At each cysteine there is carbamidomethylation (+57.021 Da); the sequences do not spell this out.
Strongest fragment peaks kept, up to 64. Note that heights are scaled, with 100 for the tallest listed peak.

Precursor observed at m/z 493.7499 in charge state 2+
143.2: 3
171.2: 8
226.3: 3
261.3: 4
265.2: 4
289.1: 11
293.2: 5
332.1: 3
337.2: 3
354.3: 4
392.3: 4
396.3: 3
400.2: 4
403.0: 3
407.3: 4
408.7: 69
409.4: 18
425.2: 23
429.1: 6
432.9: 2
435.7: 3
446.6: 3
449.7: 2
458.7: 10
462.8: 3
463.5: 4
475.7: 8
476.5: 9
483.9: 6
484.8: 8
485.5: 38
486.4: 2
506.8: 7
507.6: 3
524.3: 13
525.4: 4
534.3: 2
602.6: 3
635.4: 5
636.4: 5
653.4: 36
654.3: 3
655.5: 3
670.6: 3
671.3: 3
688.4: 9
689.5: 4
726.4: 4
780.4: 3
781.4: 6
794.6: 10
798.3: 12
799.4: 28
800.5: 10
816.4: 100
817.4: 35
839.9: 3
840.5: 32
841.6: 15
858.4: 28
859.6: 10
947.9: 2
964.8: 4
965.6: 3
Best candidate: no peptide assigned
Neutral mass: 985.485 Da

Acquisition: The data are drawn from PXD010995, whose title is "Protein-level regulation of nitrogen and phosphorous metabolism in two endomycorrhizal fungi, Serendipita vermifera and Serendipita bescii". Sample source (organism): Serendipita vermifera MAFF 305830. The sample: method: 2D LC-MS/MS, LTQ Orbitrap. Enzyme: trypsin. MS2 resolution: low (0.5 m/z tolerance).